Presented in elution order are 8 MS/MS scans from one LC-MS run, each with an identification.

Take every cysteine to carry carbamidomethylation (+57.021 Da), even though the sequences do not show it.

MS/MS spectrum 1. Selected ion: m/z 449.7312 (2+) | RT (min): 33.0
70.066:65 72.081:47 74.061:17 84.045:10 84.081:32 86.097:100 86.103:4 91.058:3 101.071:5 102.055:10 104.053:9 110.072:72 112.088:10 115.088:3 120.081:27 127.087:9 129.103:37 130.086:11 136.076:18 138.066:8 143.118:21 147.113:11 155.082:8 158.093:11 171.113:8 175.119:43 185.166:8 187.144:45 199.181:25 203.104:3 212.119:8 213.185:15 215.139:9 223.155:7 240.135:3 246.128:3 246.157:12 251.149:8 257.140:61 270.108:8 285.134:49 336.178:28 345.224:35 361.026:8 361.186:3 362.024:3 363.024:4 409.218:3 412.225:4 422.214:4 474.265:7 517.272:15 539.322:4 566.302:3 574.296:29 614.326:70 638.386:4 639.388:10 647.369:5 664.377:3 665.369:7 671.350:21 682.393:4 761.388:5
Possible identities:
1) HFPGDLGR	confident
Formula: C40H59N13O11
Cleavages seen: 5 of 7
Observed mass: 897.448 Da
Marked peaks: 70.066 immonium P | 86.097 immonium L/I | 110.072 immonium H | 112.088 immonium R-NH3 | 120.081 immonium F | 127.087 int PG-CO | 143.118 int LG-CO | 155.082 int PG | 158.093 y1-NH3 | 171.113 int LG | 175.119 y1 | 257.140 a2 | 270.108 int PGD | 285.134 b2 | 345.224 y3 | 517.272 y5 | 614.326 y6 | 761.388 y7

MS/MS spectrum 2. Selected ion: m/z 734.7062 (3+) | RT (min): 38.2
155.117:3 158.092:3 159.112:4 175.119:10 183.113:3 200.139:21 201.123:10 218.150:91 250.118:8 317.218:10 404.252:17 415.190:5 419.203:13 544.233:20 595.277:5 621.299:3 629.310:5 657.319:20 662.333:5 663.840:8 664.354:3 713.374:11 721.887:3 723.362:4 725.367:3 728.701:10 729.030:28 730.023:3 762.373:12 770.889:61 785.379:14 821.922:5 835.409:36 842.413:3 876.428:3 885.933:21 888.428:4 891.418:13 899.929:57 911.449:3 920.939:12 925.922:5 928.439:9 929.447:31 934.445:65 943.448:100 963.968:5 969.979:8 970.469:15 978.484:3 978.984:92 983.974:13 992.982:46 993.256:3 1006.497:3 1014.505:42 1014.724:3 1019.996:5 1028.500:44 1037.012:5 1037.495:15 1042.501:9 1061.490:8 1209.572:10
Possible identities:
1) REEEIQGSLQRVDEESVAK	confident
Formula: C90H152N28O36
Cleavages seen: 13 of 18
Observed mass: 2201.097 Da
Marked peaks: 159.112 y3++ | 200.139 y2-H2O | 201.123 y2-NH3 | 218.150 y2 | 317.218 y3 | 404.252 y4 | 415.190 b3 | 544.233 b4 | 657.319 b5 | 662.333 y6 | 663.840 b11++ | 713.374 b12++ | 728.701 precursor-H2O+++ | 729.030 precursor-NH3+++ | 762.373 b13-NH3++ | 770.889 b13++ | 785.379 b6 | 835.409 b14++ | 876.428 y8 | 891.418 b15-NH3++ | 899.929 b15++ | 934.445 b16-H2O++ | 943.448 b16++ | 983.974 b17-H2O++ | 992.982 b17++ | 1019.996 b18-NH3++ | 1028.500 b18++ | 1042.501 b9

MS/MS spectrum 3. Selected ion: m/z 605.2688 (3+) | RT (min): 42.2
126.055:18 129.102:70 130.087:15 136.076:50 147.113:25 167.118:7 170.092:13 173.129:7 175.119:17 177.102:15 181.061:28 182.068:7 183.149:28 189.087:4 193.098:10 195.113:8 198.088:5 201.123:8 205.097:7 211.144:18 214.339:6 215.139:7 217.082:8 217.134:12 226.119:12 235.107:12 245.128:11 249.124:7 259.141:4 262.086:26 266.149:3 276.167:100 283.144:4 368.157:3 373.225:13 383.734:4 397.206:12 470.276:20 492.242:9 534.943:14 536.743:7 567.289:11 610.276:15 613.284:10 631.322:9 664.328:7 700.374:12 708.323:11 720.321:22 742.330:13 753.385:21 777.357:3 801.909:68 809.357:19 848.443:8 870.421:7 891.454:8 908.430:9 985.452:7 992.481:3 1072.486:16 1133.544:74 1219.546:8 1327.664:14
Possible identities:
1) NM[+15.9949]IGYFSDKETDSYK	confident
Formula: C79H116N18O29S
Cleavages seen: 10 of 14
Observed mass: 1812.785 Da
Marked peaks: 129.102 y1-H2O | 130.087 y1-NH3 | 136.076 immonium Y | 147.113 y1 | 198.088 b2-CH4SO | 262.086 b2 | 397.206 y3 | 536.743 b9++ | 610.276 y10++ | 613.284 y5 | 720.321 y12++ | 742.330 b6 | 870.421 y7 | 985.452 y8 | 1072.486 b9 | 1219.546 y10

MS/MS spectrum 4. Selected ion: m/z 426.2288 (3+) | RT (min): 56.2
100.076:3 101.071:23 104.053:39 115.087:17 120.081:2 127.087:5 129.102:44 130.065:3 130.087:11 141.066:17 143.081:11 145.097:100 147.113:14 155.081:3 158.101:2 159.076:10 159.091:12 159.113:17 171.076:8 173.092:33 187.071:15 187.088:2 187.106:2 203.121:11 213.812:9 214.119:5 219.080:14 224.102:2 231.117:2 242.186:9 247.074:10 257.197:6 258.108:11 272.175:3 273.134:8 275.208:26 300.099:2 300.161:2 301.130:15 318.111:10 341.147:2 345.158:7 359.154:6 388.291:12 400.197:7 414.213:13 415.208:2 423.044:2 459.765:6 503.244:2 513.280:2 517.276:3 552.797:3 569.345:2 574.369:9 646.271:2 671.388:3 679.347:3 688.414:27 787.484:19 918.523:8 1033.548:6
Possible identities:
1) TAADMVNWLKK	confident
Formula: C57H93N15O16S
Cleavages seen: 9 of 10
Observed mass: 1275.665 Da
Marked peaks: 104.053 immonium M | 115.087 int AA-CO | 129.102 y1-H2O | 130.087 y1-NH3 | 143.081 int AA | 145.097 a2 | 147.113 y1 | 155.081 b2-H2O | 159.076 int AD-CO | 159.091 immonium W | 173.092 b2 | 187.071 int AD | 203.121 int MV-CO | 214.119 int VN | 219.080 int DM-CO | 231.117 int MV | 242.186 int LK | 247.074 int DM | 257.197 y2-H2O | 258.108 int AAD | 273.134 int NW-CO | 275.208 y2 | 301.130 int NW | 318.111 int ADM | 341.147 b4-H2O | 345.158 int MVN | 359.154 b4 | 388.291 y3 | 400.197 int VNW | 414.213 int NWL | 459.765 y7++ | 513.280 int VNWL | 517.276 y8++ | 552.797 y9++ | 574.369 y4 | 671.388 y5-NH3 | 688.414 y5 | 787.484 y6 | 918.523 y7 | 1033.548 y8

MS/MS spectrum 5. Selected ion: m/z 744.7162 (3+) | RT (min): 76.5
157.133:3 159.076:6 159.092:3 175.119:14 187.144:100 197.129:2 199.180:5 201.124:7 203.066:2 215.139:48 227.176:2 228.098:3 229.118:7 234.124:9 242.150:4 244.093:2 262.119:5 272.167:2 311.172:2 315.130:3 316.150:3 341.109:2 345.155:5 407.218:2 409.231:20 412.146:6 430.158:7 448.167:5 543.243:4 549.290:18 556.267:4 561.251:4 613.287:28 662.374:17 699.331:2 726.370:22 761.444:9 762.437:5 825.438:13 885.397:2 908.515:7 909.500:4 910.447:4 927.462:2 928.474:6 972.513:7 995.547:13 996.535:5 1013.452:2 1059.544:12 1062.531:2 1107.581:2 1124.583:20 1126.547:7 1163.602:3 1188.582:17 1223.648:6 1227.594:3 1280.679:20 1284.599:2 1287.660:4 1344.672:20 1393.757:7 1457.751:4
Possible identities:
1) TLIDSSSALGVESFVIGM[+15.9949]PHR	confident
Formula: C97H158N26O32S
Cleavages seen: 13 of 20
Observed mass: 2231.127 Da
Marked peaks: 159.076 int SA | 175.119 y1 | 187.144 a2 | 197.129 b2-H2O | 199.180 int LI-CO | 201.124 int ID-CO | 203.066 int DS | 215.139 b2 | 227.176 int LI | 229.118 int ID | 242.150 int ALG | 316.150 int IDS | 409.231 y3 | 549.290 y5-CH4SO | 556.267 y4 | 613.287 y5 | 662.374 y6-CH4SO | 726.370 y6 | 761.444 y7-CH4SO | 825.438 y7 | 908.515 y8-CH4SO | 972.513 y8 | 995.547 y9-CH4SO | 1059.544 y9 | 1124.583 y10-CH4SO | 1188.582 y10 | 1223.648 y11-CH4SO | 1280.679 y12-CH4SO | 1287.660 y11 | 1344.672 y12 | 1393.757 y13-CH4SO | 1457.751 y13

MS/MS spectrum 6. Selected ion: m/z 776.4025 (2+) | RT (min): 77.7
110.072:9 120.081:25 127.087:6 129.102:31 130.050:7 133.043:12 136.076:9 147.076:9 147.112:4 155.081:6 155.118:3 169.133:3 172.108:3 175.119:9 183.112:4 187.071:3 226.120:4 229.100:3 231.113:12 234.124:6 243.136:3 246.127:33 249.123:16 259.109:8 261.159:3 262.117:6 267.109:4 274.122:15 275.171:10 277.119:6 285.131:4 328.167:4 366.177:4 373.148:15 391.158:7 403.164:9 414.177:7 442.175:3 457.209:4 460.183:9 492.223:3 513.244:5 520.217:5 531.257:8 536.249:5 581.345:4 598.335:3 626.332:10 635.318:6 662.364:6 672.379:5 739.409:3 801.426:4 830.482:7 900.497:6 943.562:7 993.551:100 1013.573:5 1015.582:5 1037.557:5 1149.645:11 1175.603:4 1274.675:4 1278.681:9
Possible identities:
1) CLEGVPGFAYVIAR	probable
Formula: C71H110N18O19S
Cleavages seen: 5 of 13
Observed mass: 1550.790 Da
Marked peaks: 120.081 immonium F | 127.087 int PG-CO | 133.043 a1 | 136.076 immonium Y | 155.081 int PG | 175.119 y1 | 187.071 int EG | 246.127 a2 | 274.122 b2 | 403.164 b3 | 442.175 b4-H2O | 460.183 b4 | 536.249 int PGFAY | 635.318 int PGFAYV | 993.551 y9 | 1149.645 y11 | 1278.681 y12

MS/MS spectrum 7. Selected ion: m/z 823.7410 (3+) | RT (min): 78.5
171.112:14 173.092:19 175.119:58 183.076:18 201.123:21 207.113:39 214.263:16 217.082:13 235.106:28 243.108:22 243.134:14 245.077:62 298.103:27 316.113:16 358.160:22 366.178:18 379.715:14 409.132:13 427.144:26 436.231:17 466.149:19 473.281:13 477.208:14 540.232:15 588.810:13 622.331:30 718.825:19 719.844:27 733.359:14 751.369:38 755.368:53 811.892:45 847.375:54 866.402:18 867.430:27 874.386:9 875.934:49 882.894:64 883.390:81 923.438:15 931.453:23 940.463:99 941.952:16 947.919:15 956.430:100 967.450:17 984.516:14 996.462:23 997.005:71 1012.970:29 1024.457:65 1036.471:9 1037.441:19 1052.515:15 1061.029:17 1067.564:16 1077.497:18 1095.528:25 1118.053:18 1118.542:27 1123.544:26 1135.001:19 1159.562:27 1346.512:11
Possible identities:
1) YANQLEQLAMMGFVDREANIR	confident
Formula: C106H169N31O33S2
Cleavages seen: 11 of 20
Observed mass: 2468.201 Da
Marked peaks: 175.119 y1 | 207.113 a2 | 235.106 b2 | 379.715 y6++ | 473.281 y4 | 477.208 b4 | 588.810 y10++ | 719.844 y12++ | 755.368 y13++ | 867.430 y15-NH3++ | 875.934 y15++ | 931.453 y16-H2O++ | 940.463 y16++ | 997.005 y17++ | 1052.515 y18-NH3++ | 1061.029 y18++ | 1118.053 y19++

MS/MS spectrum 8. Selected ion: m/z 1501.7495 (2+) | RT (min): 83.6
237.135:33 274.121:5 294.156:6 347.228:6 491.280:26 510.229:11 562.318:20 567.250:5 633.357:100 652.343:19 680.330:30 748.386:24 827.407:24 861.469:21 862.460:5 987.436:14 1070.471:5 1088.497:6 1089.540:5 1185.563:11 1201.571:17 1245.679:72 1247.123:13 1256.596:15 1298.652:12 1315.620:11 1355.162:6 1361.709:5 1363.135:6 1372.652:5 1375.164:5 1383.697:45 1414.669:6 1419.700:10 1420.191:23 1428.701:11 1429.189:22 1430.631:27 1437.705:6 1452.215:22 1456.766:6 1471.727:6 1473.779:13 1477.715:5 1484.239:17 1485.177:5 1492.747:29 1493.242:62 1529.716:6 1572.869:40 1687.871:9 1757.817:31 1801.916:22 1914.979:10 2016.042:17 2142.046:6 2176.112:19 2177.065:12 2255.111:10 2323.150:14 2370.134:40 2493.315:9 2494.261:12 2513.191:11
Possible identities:
1) VHGSEGLFCTINDVIDREVLDAAGSSLK	confident
Formula: C128H208N36O45S
Cleavages seen: 21 of 27
Observed mass: 3001.484 Da
Marked peaks: 237.135 b2 | 294.156 b3 | 347.228 y3 | 491.280 y5 | 510.229 b5 | 562.318 y6 | 567.250 b6 | 633.357 y7 | 652.343 a7 | 680.330 b7 | 748.386 y8 | 827.407 b8 | 861.469 y9 | 987.436 b9 | 1070.471 b10-H2O | 1088.497 b10 | 1185.563 b21++ | 1201.571 b11 | 1245.679 y12 | 1247.123 y23++ | 1256.596 b23++ | 1315.620 b12 | 1355.162 y25++ | 1363.135 b26-H2O++ | 1375.164 y26-NH3++ | 1383.697 y26++ | 1419.700 b27-H2O++ | 1420.191 b27-NH3++ | 1428.701 b27++ | 1430.631 b13 | 1452.215 y27++ | 1456.766 y14-NH3 | 1473.779 y14 | 1492.747 precursor-H2O++ | 1493.242 precursor-NH3++ | 1529.716 b14 | 1572.869 y15 | 1687.871 y16 | 1757.817 b16 | 1801.916 y17 | 1914.979 y18 | 2016.042 y19 | 2142.046 b19 | 2176.112 y20 | 2255.111 b20 | 2323.150 y21 | 2370.134 b21

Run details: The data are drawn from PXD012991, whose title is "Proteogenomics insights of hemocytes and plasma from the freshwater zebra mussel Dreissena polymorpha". The sample was taken from Dreissena polymorpha. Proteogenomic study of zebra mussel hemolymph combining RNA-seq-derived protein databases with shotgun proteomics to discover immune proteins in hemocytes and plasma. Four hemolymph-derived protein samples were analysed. The protease used was trypsin. Note that the instrument was Q Exactive.